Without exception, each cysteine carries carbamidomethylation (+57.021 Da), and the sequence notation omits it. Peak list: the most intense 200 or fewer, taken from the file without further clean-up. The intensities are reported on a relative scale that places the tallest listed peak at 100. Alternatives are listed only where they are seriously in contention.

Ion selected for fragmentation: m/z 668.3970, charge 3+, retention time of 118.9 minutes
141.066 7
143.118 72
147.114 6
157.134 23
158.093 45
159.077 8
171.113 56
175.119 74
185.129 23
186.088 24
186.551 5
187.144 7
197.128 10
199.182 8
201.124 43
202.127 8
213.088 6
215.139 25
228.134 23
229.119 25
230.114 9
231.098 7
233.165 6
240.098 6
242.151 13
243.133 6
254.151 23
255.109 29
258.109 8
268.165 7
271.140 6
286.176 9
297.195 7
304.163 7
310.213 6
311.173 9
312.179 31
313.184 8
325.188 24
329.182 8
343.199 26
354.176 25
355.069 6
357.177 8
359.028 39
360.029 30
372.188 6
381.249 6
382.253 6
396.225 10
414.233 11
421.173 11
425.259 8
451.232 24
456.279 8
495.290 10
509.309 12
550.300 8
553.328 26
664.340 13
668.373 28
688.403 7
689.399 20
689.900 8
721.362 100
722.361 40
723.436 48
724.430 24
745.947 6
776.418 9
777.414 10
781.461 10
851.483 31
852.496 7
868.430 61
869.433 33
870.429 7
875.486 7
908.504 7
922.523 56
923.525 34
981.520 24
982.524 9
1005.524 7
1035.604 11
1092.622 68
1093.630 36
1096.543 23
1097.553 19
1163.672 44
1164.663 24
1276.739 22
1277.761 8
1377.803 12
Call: VAGTLALTLAGIAQGIQIHR, probability 99%
PTMs: none
Calculated monoisotopic mass: 2002.1687 Da
Precursor error: +0.2 ppm
Share of listed intensity explained: 53%
Protein match: Dihydropteroate synthase (Pden_0544, A1AZG2)
Position in protein: 282-301
Organism: Paracoccus denitrificans
Precursor neutral mass: 2002.169 Da
Ion assignments:
175.12 y1
143.12 a2
1092.62 y10
922.52 y8
171.11 b2
723.44 y6
158.09 y1-NH3
1163.67 y11
1093.63 y10 isotope
923.53 y8 isotope
312.18 y2
851.48 y7
343.20 int. AGTL
553.33 y4
215.14 int. TL
186.09 int. QG
325.19 y5-NH3^2+
228.13 b3
157.13 int. LA-CO
185.13 int. LA
1276.74 y12
689.40 y13^2+
242.15 int. IQ
1377.80 y13
1035.60 y9
197.13 int. TL-H2O
495.29 b6-H2O
781.46 y15^2+
286.18 int. TLA
311.17 b4-H2O
230.11 int. AGT
159.08 int. GT
329.18 b4
689.90 y13^2+ isotope
313.18 y2 isotope
425.26 y3
187.14 int. TL-CO
268.17 int. TLA-H2O
141.07 int. GT-H2O
745.95 y14^2+

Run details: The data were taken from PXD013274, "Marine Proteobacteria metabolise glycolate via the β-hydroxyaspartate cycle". The sample was sourced from Paracoccus denitrificans PD1222. The study asks how marine Proteobacteria assimilate glyoxylate derived from glycolate, and proposes the β-hydroxyaspartate cycle. The proteome of Paracoccus denitrificans grown on glycolate was compared with growth on succinate, with four replicate cultures per carbon source. Conditions of this sample: strain: PD1222; material: cells; time: mid-exponential phase; extract: SDS lysate, tryptic peptides (SP3). Protein cleavage by trypsin. For these measurements the instrument was Q Exactive.